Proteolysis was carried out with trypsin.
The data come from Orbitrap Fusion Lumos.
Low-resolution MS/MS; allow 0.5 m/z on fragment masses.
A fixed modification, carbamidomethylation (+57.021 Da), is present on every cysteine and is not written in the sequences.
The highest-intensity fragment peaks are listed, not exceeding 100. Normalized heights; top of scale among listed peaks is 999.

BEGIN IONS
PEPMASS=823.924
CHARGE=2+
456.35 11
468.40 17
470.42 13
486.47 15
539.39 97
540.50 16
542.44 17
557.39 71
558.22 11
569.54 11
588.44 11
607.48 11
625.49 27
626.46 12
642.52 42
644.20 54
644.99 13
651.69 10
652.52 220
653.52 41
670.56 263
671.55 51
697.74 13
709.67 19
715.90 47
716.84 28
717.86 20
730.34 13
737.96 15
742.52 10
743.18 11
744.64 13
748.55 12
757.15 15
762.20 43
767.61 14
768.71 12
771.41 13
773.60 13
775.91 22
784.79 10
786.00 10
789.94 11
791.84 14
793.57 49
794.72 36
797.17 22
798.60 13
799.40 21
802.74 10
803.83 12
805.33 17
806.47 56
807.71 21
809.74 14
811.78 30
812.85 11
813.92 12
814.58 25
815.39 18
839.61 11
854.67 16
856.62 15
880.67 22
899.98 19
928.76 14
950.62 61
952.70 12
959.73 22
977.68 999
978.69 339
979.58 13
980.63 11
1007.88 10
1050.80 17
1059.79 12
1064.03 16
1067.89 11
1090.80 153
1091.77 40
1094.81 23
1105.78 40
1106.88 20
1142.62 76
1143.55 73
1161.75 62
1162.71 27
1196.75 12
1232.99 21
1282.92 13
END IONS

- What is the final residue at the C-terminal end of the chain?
  It is arginine (R).

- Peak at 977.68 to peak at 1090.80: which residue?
  The interval measures 113.12 and matches leucine or isoleucine (L/I), residue mass 113.08.

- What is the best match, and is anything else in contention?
  TLAEAALPSPFDSATR
Estimated confidence: secure, 99%

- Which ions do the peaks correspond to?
  y7 793.57 | y8 880.67 | y9 977.68 | y10 1090.80 | y11 1161.75 | b6 557.39 | b7 670.56 | y9-H2O 959.73 | b6-H2O 539.39 | b7-H2O 652.52 | a7 642.52 | b6-H2O 13C 540.50 | b6 13C 558.22 | b7 13C 671.55 | y9 13C 978.69 | y10 13C 1091.77 | y11 13C 1162.71

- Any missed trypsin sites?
  No.